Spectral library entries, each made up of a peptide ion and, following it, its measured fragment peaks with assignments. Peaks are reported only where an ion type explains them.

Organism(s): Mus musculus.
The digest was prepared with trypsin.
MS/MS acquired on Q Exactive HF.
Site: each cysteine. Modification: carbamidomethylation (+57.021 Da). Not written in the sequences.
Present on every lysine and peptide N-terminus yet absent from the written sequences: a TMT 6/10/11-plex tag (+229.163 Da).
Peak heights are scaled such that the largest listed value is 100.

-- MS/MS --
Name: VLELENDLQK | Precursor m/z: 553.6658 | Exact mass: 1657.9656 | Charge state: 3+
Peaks
1042.5665;22% [b7]
1025.5367;3% [b7-NH3]
927.5322;2% [b6]
813.4962;23% [b5]
785.4996;3% [a5]
732.4456;2% [y4]
684.4515;34% [b4]
666.4377;2% [b4-H2O]
656.4579;3% [a4]
617.4191;10% [y3]
571.3671;100% [b3]
543.3725;13% [a3]
504.3353;61% [y2]
487.3091;31% [y2-NH3]
486.3256;3% [y2-H2O]
442.3238;26% [b2]
414.3289;3% [a2]
376.2765;89% [y1]
329.2391;34% [b1]
301.2444;16% [a1]
244.1579;3% [y2-NH3 2+]
243.1340;3% [int(LE)]
230.1707;75% [cleaved tag]
230.0778;4% [int(ND)]
202.0830;2% [int(ND-CO)]
102.0557;29% [imm(E)]
101.0715;12% [imm(Q)]
Probability correct: 99%

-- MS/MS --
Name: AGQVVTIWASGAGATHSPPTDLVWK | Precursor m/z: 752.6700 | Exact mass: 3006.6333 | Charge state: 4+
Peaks
1271.7249;8% [y9]
1184.6908;27% [y8]
1087.6394;8% [y7]
1084.6406;3% [b8]
990.5891;3% [y6]
898.5601;35% [b7]
889.5430;3% [y5]
880.5478;16% [b7-H2O]
870.5635;6% [a7]
785.4742;55% [b6]
774.5101;13% [y4]
767.4634;50% [b6-H2O]
757.4780;4% [y4-NH3]
684.4277;36% [b5]
661.4252;22% [y3]
656.4343;4% [a5]
623.3431;8% [int(PPTDLV)]
592.8488;10% [y8 2+]
585.3574;65% [b4]
562.3564;100% [y2]
557.3618;12% [a4]
524.2719;8% [int(PPTDL)]
486.2885;53% [b3]
458.2935;7% [a3]
411.1883;25% [int(PPTD)]
376.2765;65% [y1]
358.2328;4% [b2]
331.2182;5% [y3 2+]
326.1464;6% [int(THS)]
314.1349;5% [int(PTD)]
301.2084;7% [b1]
300.1715;3% [int(IW)]
273.2131;4% [a1]
273.1682;7% [y2-NH3 2+]
258.1244;4% [int(WA)]
239.1145;6% [int(TH)]
230.1707;43% [cleaved tag]
230.1291;4% [int(WA-CO)]
225.0987;7% [int(HS)]
201.1238;6% [int(VT)]
185.0925;4% [int(SP)]
183.1132;9% [int(VT-H2O)]
159.0920;78% [imm(W)]
157.0976;3% [int(SP-CO)]
110.0719;29% [imm(H)]
Probability correct: 99%

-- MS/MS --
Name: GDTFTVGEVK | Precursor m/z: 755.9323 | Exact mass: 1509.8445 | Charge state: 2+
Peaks
1135.5853;6% [b9]
1109.6428;6% [y8]
1036.5172;19% [b8]
907.4759;12% [b7]
861.5293;10% [y6]
850.4526;11% [b6]
832.4442;6% [b6-H2O]
822.4557;7% [a6]
760.4797;12% [y5]
751.3825;25% [b5]
733.3718;12% [b5-H2O]
723.3901;10% [a5]
661.4094;25% [y4]
650.3359;21% [b4]
643.3967;4% [y4-H2O]
632.3218;2% [b4-H2O]
622.3411;14% [a4]
604.3875;6% [y3]
503.2665;17% [b3]
475.3446;22% [y2]
475.2714;7% [a3]
402.2193;41% [b2]
376.2762;50% [y1]
287.1926;6% [b1]
259.1973;4% [a1]
230.1705;100% [cleaved tag]
201.1236;3% [int(TV)]
173.1288;3% [int(TV-CO)]
120.0812;6% [imm(F)]
102.0556;2% [imm(E)]
Probability correct: 99%